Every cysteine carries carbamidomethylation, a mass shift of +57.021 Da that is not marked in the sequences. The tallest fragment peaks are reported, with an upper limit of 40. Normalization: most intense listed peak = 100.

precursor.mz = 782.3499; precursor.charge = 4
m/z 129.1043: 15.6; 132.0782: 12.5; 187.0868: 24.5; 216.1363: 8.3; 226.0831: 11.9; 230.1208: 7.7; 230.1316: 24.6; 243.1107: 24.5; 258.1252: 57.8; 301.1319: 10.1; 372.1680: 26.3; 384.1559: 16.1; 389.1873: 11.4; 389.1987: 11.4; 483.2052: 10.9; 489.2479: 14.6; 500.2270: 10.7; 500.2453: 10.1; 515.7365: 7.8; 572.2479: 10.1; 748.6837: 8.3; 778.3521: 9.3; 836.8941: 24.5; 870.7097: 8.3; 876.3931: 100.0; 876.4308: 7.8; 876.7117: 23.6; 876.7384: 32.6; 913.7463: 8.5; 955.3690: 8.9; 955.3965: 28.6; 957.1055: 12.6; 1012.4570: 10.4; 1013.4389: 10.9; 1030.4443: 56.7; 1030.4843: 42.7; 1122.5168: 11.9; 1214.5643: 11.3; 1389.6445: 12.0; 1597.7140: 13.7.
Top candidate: AWNQPGNN[+0.9840]GQDRDPWGSSKPGGNSEGNGNK
ID confidence: 70%
Runners-up: AWNQPGN[+0.9840]NGQDRDPWGSSKPGGNSEGNGNK (10%)
The fragments leave the site open.
Precursor neutral mass: 3125.370 Da
Marked peaks, assuming the first: 489.2479 y5, 876.3931 y9, 1030.4443 y11, 515.7365 y11++, 1389.6445 y15, 836.8941 y17++, 1122.5168 y22++, 748.6837 y22+++, 957.1055 y28+++, 258.1252 b2, 372.1680 b3, 500.2270 b4, 129.1043 y1-H2O, 301.1319 y6-NH3++, 1012.4570 y11-H2O, 1013.4389 y11-NH3, 483.2052 b4-NH3, 230.1316 a2, 216.1363 int(SK), 243.1107 int(NQ), 384.1559 int(PGNN[+0.9840])

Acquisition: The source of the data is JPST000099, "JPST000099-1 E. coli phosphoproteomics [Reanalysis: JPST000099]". The sample derives from Escherichia coli. Sample details: extract: phosphopeptide enrichment. Peptides were produced with trypsin as the protease. Acquired on TripleTOF 5600.